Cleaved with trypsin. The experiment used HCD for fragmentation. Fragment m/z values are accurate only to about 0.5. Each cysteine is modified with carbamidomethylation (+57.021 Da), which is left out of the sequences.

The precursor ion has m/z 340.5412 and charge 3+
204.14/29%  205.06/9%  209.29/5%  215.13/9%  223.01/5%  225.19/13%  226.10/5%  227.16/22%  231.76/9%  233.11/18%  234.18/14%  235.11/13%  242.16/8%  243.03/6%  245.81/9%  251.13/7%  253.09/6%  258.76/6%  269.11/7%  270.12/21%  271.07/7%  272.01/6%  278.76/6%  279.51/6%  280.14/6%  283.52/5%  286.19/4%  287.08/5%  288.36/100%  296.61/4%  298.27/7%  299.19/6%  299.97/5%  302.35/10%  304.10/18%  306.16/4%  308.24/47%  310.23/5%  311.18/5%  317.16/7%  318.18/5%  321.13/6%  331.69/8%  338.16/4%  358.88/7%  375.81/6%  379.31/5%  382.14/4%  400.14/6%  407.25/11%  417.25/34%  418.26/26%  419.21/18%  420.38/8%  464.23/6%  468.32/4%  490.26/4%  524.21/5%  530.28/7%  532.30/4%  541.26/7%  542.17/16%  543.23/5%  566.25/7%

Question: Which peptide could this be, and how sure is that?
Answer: RLHT(-h2o)ILER - 0.90

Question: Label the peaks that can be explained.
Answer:
y2+	304.10
y3+	417.25
y4+	530.28
b2+	270.12
b3+	407.25
b3++	204.14
b4+	490.26
b4++	245.81
b5++	302.35

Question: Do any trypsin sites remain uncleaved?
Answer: It contains 1, located after R1.

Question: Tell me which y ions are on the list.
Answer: y2, y3 and y4.

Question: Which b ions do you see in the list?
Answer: b2, b3, b4 and b5.

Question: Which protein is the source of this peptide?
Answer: ATP-dependent protease ATPase subunit ClpY (clpY, P39778), residues 418 to 425.